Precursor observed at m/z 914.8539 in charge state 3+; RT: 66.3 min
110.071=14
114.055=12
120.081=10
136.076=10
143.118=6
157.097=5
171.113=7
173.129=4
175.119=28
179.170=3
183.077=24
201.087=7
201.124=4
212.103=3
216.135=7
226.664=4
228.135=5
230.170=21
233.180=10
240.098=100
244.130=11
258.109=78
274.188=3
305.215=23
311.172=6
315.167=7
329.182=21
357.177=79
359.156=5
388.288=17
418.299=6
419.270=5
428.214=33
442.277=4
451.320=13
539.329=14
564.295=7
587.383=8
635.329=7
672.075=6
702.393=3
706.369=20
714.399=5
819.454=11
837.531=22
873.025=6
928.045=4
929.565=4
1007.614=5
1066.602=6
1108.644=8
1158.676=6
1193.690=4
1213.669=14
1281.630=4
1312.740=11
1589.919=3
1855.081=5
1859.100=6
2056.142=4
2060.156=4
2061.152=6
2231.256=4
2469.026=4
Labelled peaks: 240.098 [b3-18], 357.177 [b4], 258.109 [b3], 428.214 [b5], 175.119 [y1], 183.077 [b2-18], 305.215 [cleaved tag], 837.531 [y4], 329.182 [a4], 1213.669 [y7], 114.055 [b1], 1312.740 [y8], 244.130 [int(SGV)], 120.081 [imm. F], 1108.644 [y14^2+], 315.167 [int(SGVA)], 201.087 [b2], 171.113 [int(VA)], 1066.602 [y6], 873.025 [y9^2+], 143.118 [int(VA-28)], 1007.614 [y12^2+], 359.156 [int(VSDG)], 228.135 [int(GVA)], 157.097 [int(GV)], 419.270 [y4^2+], 929.565 [y10^2+], 1193.690 [y16^2+], 274.188 [y2]
Peptide: (+42.01)-ASGVAVSDGVIK(+304.21)VFNDMK(+304.21)VR
How sure: almost certain
Also possible: none found
Modifications: acetylation on the N-terminus, a TMTpro tag on K12 and a TMTpro tag on K18 | Formula: C109[13C]14H206N28[15N]4O35S | Matched intensity: 68% | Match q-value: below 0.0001 | Source protein: Cofilin-1 (CFL1, P23528) | Position in protein: 2-21 | Taxon: Homo sapiens | Precursor neutral mass: 2741.540 Da | Residues whose order the peaks leave open: S7-D8, G9-V10, N15-D16, M17-K18

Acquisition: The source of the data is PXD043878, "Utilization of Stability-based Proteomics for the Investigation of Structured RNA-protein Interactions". The sample analysed here came from Homo sapiens. Proteins were cut into peptides with trypsin. Instrument: Orbitrap Exploris 480; fragmentation: HCD.